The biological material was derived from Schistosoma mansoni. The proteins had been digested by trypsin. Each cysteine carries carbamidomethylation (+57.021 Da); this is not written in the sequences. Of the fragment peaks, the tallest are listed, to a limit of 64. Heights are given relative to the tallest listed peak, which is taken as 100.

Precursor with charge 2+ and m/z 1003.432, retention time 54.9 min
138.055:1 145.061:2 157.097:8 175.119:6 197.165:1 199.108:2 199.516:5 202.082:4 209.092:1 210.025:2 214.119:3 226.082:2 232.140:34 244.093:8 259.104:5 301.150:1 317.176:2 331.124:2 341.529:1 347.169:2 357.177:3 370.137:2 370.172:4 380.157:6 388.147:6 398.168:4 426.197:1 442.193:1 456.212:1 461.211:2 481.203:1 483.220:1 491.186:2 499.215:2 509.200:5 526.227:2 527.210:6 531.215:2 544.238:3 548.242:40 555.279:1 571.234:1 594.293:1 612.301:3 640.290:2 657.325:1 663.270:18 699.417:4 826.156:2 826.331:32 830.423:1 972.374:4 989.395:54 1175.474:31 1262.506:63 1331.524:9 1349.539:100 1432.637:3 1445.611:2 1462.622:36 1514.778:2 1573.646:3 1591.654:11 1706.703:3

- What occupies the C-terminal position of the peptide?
  Arginine [R].

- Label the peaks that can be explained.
  y1+ +R	175.119
y2+ +G	232.140
y3+ +D	347.169
y4+ +N	461.211
y5+ +S	548.242
y6+ +D	663.270
y7+ +Y	826.331
y8+ +Y	989.395
y9+ +W	1175.474
y10+ +S	1262.506
y11+ +S	1349.539
y12+ +L	1462.622
y13+ +E	1591.654
b2+ +GV	157.097
b3+ +G	214.119
b4+ +S	301.150
b6+ +NE	544.238
b7+ +L	657.325
y5-NH3+	531.215
y8-NH3+	972.374
y11-H2O+	1331.524
y13-H2O+	1573.646
b5-NH3+	398.168
b6-H2O+	526.227
b6-NH3+	527.210
b7-NH3+	640.290
internal GS	145.061
internal SN	202.082
internal NE-H2O	226.082
internal NE	244.093
internal GSN	259.104
internal SNE	331.124
internal NEL	357.177
internal GSNE	388.147

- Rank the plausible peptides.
  GVGSNELSSWYYDSNDGR, high, 99%

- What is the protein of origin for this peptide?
  Putative kunitz-type protease inhibitor (A0A3Q0KFV5), residues 283 to 300.